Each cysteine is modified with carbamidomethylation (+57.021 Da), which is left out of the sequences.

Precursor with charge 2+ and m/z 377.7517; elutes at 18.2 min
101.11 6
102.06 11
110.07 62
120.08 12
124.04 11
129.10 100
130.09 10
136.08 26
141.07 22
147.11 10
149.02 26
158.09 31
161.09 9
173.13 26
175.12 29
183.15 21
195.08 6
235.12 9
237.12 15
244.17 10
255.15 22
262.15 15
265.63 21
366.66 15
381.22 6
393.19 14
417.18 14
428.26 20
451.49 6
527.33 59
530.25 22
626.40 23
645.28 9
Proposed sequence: KVVGVPR
Reliability: possible, 55%
Alternatives: KVAALPR [possible, 40%]
Different peptides fit this precursor.
Peak assignments, assuming the first: y5 at 527.33, y1-NH3 at 158.09, y1 at 175.12, y6 at 626.40, y2-NH3 at 255.15, y4 at 428.26, a1 at 101.11

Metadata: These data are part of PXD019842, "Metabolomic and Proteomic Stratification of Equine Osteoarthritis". Organism: Equus caballus. Conditions of this sample: material: synovial fluid; extract: native (no depletion). Digested with trypsin. Run on Q Exactive.